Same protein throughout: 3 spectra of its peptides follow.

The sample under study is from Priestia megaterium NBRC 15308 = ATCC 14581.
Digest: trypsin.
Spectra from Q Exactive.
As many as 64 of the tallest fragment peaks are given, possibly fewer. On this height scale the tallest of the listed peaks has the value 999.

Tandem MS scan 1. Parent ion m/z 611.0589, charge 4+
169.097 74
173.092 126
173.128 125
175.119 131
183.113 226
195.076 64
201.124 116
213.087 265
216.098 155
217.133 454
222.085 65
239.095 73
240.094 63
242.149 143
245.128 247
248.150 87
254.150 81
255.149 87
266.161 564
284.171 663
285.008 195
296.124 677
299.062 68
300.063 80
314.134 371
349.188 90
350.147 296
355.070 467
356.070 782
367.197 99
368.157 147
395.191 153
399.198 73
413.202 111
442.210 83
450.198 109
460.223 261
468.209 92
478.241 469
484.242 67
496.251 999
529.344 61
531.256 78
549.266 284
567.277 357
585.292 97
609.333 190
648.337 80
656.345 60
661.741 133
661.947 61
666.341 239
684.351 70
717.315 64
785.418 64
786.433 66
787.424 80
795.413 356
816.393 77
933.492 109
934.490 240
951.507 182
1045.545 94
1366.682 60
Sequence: VTAPDTVFPFSQAEGVWLPDHK
ID confidence: very strong, 99%
Annotated peaks: 173.128 (a2), 183.113 (b2-H2O), 201.124 (b2), 254.150 (b3-H2O), 266.161 (y2-H2O), 284.171 (y2), 296.124 (int PDT-H2O), 314.134 (int PDT), 350.147 (int PDH), 399.198 (y3), 413.202 (int PDTV), 478.241 (y4-H2O), 484.242 (b5), 496.251 (y4), 531.256 (int PFSQA), 567.277 (b6-H2O), 585.292 (b6), 609.333 (y5), 666.341 (b7-H2O), 684.351 (b7), 795.413 (y6), 933.492 (y8-H2O), 934.490 (y8-NH3), 951.507 (y8), 1366.682 (y12)

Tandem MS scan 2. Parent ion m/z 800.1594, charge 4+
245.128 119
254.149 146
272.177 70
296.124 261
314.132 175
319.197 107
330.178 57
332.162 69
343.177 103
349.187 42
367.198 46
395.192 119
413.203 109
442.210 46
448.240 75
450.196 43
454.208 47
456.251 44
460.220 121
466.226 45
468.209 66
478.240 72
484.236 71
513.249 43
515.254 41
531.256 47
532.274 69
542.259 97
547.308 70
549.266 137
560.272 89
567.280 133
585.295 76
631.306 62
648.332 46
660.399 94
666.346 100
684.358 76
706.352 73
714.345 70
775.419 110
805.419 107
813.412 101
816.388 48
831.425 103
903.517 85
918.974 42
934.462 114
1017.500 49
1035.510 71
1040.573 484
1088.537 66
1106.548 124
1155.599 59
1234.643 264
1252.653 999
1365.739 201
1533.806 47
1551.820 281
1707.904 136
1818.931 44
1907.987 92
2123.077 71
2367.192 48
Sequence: VTAPDTVFPFSQAEGVWLPDHKDIVETAK
ID confidence: very strong, 99%
Annotated peaks: 245.128 (int FP), 254.149 (b3-H2O), 296.124 (int PDT-H2O), 314.132 (int PDT), 319.197 (y3), 332.162 (int PFS), 343.177 (int GVW), 413.203 (int PDTV), 448.240 (y4), 460.220 (int PFSQ), 466.226 (b5-H2O), 478.240 (int PDHK), 484.236 (b5), 531.256 (int PFSQA), 547.308 (y5), 560.272 (int PDTVF), 567.280 (b6-H2O), 660.399 (y6), 666.346 (b7-H2O), 684.358 (b7), 706.352 (int PDHKDI), 775.419 (y7), 813.412 (b8-H2O), 831.425 (b8), 903.517 (y8), 918.974 (y16 2+), 1040.573 (y9), 1155.599 (y10), 1234.643 (y11-H2O), 1252.653 (y11), 1365.739 (y12), 1533.806 (y13-H2O), 1551.820 (y13), 1707.904 (y15), 1818.931 (y16-H2O), 1907.987 (y17), 2123.077 (y19), 2367.192 (y21)

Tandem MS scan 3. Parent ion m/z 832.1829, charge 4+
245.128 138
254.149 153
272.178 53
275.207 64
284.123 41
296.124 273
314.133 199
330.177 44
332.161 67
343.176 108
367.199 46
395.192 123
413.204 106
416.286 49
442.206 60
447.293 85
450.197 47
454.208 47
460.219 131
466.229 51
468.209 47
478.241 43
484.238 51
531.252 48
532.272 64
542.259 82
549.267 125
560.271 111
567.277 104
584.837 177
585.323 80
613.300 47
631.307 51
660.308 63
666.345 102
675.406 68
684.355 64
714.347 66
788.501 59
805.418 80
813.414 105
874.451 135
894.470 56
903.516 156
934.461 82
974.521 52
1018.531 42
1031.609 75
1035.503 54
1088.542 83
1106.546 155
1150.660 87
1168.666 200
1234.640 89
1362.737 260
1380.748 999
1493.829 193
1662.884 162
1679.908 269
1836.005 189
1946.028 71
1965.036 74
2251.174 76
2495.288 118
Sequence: VTAPDTVFPFSQAEGVWLPDHKDIVETAKK
ID confidence: very strong, 99%
Annotated peaks: 245.128 (int FP), 254.149 (b3-H2O), 275.207 (y2), 284.123 (int APD), 296.124 (int PDT-H2O), 314.133 (int PDT), 332.161 (int PFS), 343.176 (int GVW), 413.204 (int PDTV), 447.293 (y4), 460.219 (int PFSQ), 466.229 (b5-H2O), 478.241 (int PDHK), 484.238 (b5), 531.252 (int PFSQA), 560.271 (int PDTVF), 567.277 (b6-H2O), 584.837 (y10 2+), 666.345 (b7-H2O), 675.406 (y6), 684.355 (b7), 813.414 (b8-H2O), 903.516 (y8), 974.521 (y17-NH3 2+), 1018.531 (y18 2+), 1031.609 (y9), 1150.660 (y10-H2O), 1168.666 (y10), 1362.737 (y12-H2O), 1380.748 (y12), 1493.829 (y13), 1662.884 (y14-NH3), 1679.908 (y14), 1836.005 (y16), 1965.036 (y17), 2251.174 (y20), 2495.288 (y22)

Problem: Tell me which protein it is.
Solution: Pyruvate dehydrogenase E1 component subunit beta (pdhB, A0A0B6ARG6).

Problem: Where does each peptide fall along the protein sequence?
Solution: VTAPDTVFPFSQAEGVWLPDHK (292-313), VTAPDTVFPFSQAEGVWLPDHKDIVETAK (292-320), VTAPDTVFPFSQAEGVWLPDHKDIVETAKK (292-321).

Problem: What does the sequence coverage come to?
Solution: 30 of 325 residues, which is 9%.